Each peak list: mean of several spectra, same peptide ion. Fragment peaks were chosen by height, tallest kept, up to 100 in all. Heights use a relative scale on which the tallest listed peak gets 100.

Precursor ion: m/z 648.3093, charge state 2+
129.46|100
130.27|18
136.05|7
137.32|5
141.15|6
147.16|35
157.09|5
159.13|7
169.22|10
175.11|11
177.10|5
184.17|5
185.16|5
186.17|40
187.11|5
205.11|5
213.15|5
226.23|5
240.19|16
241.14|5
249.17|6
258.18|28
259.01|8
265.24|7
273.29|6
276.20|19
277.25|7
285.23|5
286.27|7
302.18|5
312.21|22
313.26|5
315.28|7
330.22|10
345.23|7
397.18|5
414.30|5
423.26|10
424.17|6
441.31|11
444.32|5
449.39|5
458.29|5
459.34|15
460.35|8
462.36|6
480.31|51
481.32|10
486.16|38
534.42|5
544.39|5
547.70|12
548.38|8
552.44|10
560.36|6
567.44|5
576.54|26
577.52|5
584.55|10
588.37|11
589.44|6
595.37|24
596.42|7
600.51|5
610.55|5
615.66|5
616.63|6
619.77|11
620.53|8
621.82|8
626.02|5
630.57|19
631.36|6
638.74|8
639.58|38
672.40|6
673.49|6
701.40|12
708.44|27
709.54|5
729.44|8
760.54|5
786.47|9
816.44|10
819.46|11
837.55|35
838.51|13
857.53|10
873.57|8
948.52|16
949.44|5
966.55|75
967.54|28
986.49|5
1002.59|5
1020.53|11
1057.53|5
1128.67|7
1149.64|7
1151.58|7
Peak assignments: 147.16 -> y1 +K | 276.20 -> y2 +E | 423.26 -> y3 +F | 480.31 -> y4 +G | 595.37 -> y5 +D | 708.44 -> y6 +I | 837.55 -> y7 +E | 966.55 -> y8 +E | 1151.58 -> y10 +GK | 576.54 -> y10(2+) | 330.22 -> b4 | 459.34 -> b5 +E | 588.37 -> b6 +E | 701.40 -> b7 +I | 816.44 -> b8 +D | 873.57 -> b9 +G | 1020.53 -> b10 +F | 1149.64 -> b11 +E | 258.18 -> y2-H2O | 462.36 -> y4-H2O | 819.46 -> y7-H2O | 948.52 -> y8-H2O | 184.17 -> b3-H2O | 312.21 -> b4-H2O | 441.31 -> b5-H2O | 1002.59 -> b10-H2O | 302.18 -> a4 | 560.36 -> a6 | 639.58 -> prec-H2O(2+) | 481.32 -> y4 13C | 596.42 -> y5 13C | 709.54 -> y6 13C | 838.51 -> y7 13C | 967.54 -> y8 13C
Call: GSGKEEIDGFEK
P(correct): 99%
Modified residues: none
Calculated mass: 1294.6041 Da

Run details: This sample is of Zea mays origin. Which fragmentation method? HCD. Fragments were measured at unit resolution, so match them within 0.5 m/z.